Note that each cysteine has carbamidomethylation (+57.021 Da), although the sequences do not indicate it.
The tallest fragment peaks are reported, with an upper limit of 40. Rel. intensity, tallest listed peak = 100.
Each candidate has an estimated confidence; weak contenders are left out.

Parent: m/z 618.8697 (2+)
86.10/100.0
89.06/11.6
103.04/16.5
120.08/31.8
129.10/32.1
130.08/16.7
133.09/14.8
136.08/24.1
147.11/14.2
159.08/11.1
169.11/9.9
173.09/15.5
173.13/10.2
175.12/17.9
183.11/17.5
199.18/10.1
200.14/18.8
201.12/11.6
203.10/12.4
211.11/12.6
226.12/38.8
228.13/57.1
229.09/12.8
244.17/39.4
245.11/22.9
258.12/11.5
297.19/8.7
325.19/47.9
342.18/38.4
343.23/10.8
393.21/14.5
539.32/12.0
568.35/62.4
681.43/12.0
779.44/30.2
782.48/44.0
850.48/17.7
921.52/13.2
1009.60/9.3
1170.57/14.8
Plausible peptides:
- LNNITLPQVPK - 0.99
Molecular formula: C56H97N15O16; Calculated mass: 1235.7238 Da; Intensity explained: 59%; From protein: 6-phosphogluconate dehydrogenase NADP-binding domain-containing protein (LOC112281279, A0A2K1KPQ4); Measured neutral mass: 1235.725 Da; Order taken from the database: L1-N2, P7-Q8
Assignments: {"imm. L/I": 86.10, "y5": 568.35, "b2": 228.13, "PQV internal": 325.19, "y7": 782.48, "y2": 244.17, "PQ internal": 226.12, "b3": 342.18, "y1-H2O": 129.10, "a2": 200.14, "y1": 147.11, "NN internal": 229.09, "b2-NH3": 211.11, "y6": 681.43, "y3": 343.23, "y9": 1009.60}

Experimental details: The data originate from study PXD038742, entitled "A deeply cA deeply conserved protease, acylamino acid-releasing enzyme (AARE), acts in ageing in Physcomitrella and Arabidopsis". Protease: trypsin. These spectra were measured on Q Exactive.